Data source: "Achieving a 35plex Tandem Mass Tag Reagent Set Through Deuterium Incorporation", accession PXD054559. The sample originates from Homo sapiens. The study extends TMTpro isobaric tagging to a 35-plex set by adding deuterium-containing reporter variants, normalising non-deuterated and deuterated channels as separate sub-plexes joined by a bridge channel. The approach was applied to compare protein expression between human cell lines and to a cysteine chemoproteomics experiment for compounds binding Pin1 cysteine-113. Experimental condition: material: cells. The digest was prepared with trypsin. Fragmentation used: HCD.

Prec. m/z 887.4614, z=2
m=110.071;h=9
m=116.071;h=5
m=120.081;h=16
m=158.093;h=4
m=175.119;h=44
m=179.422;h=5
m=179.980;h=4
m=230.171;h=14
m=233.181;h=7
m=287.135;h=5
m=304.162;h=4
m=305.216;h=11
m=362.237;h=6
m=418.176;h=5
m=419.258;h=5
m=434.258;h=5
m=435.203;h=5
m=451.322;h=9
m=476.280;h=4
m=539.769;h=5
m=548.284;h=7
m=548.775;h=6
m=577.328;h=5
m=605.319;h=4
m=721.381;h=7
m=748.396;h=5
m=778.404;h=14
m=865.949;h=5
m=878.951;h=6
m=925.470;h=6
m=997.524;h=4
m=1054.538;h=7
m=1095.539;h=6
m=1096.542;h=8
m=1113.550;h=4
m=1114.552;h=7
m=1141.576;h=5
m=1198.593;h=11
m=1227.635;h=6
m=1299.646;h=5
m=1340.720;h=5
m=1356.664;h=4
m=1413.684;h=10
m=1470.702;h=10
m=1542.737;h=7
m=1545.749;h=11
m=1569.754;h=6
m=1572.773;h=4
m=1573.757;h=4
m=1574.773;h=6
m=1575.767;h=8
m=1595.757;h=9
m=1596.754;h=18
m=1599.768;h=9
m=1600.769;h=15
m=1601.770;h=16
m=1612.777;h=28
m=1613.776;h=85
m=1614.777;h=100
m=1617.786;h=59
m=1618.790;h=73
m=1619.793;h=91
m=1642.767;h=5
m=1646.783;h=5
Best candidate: [TMTpro]-GGGTGSGFTSLLMER, probability 99%
PTMs: a TMTpro tag on the N-terminus; Calculated monoisotopic mass: 1772.9052 Da; Precursor mass error: +1.7 ppm; Bond coverage: 12 of 14; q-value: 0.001; Specificity: one end was not made by the enzyme
Interpreted peaks: 120.081 Imm-F; 158.093 y_1-17; 175.119 y_1; 287.135 y_2-17; 304.162 y_2; 305.216 whole tag; 362.237 b_1; 418.176 y_3-17; 419.258 b_2; 435.203 y_3; 476.280 b_3; 548.284 y_4; 577.328 b_4; 721.381 b_6; 778.404 b_7; 878.951 prec-17^2; 925.470 b_8; 1095.539 b_10-18; 1096.542 b_10-18 M+1; 1113.550 b_10